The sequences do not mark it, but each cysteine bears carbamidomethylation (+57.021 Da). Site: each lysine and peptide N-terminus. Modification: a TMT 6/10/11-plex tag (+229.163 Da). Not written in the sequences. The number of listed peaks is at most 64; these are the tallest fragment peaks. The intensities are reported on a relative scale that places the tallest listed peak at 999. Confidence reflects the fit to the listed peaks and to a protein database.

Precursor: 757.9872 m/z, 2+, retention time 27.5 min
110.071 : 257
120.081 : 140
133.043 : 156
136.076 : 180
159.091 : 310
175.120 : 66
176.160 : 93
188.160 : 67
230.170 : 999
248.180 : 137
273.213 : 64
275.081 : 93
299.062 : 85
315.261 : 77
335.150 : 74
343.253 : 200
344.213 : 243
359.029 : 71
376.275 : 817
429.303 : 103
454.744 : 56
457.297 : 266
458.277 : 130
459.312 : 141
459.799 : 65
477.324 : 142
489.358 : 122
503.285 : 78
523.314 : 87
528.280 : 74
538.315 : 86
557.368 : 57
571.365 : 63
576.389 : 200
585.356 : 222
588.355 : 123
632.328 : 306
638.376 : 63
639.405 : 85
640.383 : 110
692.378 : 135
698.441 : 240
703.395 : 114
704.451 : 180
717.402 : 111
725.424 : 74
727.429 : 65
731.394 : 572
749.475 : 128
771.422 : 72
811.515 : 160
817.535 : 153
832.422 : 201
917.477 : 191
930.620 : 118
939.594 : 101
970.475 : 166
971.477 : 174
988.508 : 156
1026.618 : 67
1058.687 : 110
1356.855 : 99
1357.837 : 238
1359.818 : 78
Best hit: NIQLIQSIK
Reliability: 99%
Could also be: none
Formula: C63[13C]8H125N15[15N]2O18; Calculated mass: 1513.9598 Da; Error: +0.1 ppm; Share of listed intensity explained: 41%; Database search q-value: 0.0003; Source protein: RING-type E3 ubiquitin transferase (ZNF598, A0A8V0YZ50)
Ions assigned:
mz,ion
230.170,intact tag
344.213,b1
376.275,y1
429.303,a2
457.297,b2
489.358,y2
557.368,a3
576.389,y3
585.356,b3
698.441,b4
704.451,y4
749.475,parent-NH3(2+)
811.515,b5
817.535,y5
930.620,y6
939.594,b6
1026.618,b7
1058.687,y7

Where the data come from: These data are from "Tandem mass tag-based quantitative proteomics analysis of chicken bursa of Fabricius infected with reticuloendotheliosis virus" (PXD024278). The origin of the sample is Gallus gallus. Conditions of this sample: strain: specific-pathogen-free chicken; material: bursa of Fabricius; fraction: 5. The proteins underwent trypsin digestion. Data were collected with HCD fragmentation on Q Exactive Plus.